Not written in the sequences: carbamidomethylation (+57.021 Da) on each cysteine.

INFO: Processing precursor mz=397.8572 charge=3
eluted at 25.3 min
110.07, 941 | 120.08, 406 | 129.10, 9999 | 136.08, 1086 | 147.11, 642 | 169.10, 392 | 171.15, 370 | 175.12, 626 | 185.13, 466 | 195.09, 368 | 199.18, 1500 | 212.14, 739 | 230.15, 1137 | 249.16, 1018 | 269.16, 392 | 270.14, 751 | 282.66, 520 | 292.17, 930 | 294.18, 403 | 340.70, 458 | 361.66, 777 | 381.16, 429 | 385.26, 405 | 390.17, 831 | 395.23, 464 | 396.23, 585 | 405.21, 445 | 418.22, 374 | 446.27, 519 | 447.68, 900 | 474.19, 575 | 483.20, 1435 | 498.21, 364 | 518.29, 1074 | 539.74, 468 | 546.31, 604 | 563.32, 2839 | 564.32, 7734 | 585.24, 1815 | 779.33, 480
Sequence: LLADGHSCYR
Probability: 99%
Monoisotopic mass: 1190.5502 Da
Matched intensity: 27%
Observed mass: 1190.550 Da
Peptide ends: one end was not made by the enzyme
Ion assignments: [(110.07, "imm(H)"), (136.08, "imm(Y)"), (175.12, "y1"), (199.18, "a2"), (361.66, "y5^2"), (381.16, "y6-18^2"), (390.17, "y6^2"), (395.23, "b4-18"), (447.68, "y7^2"), (474.19, "y8-18^2"), (483.20, "y8^2"), (498.21, "y3"), (539.74, "y9^2"), (585.24, "y4"), (779.33, "y6")]

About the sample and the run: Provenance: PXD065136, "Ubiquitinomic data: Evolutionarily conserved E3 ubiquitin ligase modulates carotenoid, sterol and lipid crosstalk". Source organism: Phaffia rhodozyma. Peptides were produced with trypsin as the protease. Spectra were recorded on Q Exactive HF-X using HCD fragmentation.